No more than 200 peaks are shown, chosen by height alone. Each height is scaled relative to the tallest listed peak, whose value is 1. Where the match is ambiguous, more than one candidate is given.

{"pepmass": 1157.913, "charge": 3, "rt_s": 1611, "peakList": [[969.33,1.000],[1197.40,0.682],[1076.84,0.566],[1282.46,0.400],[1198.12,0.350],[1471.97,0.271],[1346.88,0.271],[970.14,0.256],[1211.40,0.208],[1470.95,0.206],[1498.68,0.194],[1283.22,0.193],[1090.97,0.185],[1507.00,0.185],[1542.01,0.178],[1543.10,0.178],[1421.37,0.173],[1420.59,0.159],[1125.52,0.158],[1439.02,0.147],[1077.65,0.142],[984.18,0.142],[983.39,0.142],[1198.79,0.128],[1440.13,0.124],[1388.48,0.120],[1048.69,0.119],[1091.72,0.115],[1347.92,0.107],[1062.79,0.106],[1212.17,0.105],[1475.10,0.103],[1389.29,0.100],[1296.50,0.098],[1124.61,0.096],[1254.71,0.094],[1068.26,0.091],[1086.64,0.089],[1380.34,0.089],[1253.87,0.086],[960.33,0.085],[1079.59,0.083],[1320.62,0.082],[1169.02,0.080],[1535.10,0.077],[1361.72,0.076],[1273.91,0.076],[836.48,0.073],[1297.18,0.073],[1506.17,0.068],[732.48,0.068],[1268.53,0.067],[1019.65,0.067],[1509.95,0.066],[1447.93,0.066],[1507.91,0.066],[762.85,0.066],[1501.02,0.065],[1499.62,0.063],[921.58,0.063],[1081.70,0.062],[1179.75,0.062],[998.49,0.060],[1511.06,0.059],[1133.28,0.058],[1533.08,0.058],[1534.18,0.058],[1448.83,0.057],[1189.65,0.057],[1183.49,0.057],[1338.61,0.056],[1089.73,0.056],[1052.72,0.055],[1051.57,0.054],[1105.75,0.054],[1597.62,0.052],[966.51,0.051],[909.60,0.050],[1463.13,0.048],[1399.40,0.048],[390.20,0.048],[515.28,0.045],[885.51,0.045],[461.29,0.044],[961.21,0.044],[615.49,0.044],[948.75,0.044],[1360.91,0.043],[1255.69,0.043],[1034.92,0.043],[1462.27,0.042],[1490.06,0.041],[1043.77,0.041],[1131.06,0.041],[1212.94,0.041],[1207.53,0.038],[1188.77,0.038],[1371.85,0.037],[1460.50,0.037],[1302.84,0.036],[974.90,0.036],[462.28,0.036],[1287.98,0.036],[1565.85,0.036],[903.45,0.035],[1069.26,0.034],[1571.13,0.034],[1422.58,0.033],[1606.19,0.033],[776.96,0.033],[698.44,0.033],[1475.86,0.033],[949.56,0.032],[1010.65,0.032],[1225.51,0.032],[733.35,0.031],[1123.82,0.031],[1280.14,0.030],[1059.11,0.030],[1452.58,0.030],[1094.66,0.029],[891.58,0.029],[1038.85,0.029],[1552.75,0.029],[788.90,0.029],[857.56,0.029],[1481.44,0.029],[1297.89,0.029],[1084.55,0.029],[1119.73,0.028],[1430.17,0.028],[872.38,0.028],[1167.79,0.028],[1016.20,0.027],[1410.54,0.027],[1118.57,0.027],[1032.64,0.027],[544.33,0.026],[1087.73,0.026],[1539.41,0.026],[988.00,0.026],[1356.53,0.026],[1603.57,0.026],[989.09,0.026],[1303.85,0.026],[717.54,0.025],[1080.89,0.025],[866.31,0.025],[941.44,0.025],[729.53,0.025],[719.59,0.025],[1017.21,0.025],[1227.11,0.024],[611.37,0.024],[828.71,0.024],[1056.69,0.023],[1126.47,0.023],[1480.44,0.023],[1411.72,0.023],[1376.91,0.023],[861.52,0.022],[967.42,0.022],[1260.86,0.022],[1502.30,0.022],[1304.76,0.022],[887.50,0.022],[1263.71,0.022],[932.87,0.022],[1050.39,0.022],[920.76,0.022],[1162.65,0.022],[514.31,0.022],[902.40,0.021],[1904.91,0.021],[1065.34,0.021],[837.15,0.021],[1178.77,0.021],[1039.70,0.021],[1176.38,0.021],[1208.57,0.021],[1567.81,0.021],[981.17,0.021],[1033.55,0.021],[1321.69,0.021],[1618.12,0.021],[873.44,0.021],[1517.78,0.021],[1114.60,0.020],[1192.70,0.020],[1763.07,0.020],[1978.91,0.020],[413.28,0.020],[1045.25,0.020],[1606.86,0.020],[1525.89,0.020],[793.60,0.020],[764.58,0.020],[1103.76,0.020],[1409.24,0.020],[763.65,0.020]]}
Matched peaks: 732.48 -> y6, 861.52 -> y7, 1086.64 -> y10, 1254.71 -> y12, 969.33 -> y18++, 1076.84 -> y21++, 1197.40 -> y24++, 1253.87 -> y25++, 1282.46 -> y26++, 1346.88 -> y27++, 1420.59 -> y28++, 1542.01 -> y31++, 390.20 -> b3, 461.29 -> b4, 1079.59 -> b10, 1207.53 -> b12, 1320.62 -> b13, 1470.95 -> y29++ or b30-H2O++, 733.35 -> y6 isotope, 1087.73 -> y10 isotope, 1208.57 -> b12 isotope, 1255.69 -> y12 isotope, 1321.69 -> b13 isotope
Peptide matches:
1) (+57.02)-FGQAATM(+15.99)EGIGAIGGTPPAFNRPAPGAEFAPNKR (confidence 0.55)
Precursor neutral mass: 3470.717 Da

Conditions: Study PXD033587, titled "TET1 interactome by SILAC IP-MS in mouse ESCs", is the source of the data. The biological source of the sample is Mus musculus. The study asks whether TET1 has catalytic activity-independent functions at bivalent genes in mouse embryonic stem cells by mapping its protein interactome. FLAG-tagged TET1 immunoprecipitates were compared with empty-vector immunoprecipitates by SILAC, in two label-swapped biological replicates. FLAG immunoprecipitation, SDS elution, SDS-PAGE with 5-7 gel slices per lane, trypsin digestion; nano reverse-phase C18 LC, LTQ-Orbitrap Velos with CID; SILAC light versus heavy (Lys6 or Lys8/Arg10) label swap. Recorded for this sample: material: embryonic stem cells; silac mix: empty vector IP (light) vs Tet1 FLAG IP (heavy). Proteins were cut into peptides with trypsin. Tandem mass spectra were obtained on LTQ Orbitrap Velos by means of CID fragmentation. Expect fragment mass errors of up to 0.5 m/z.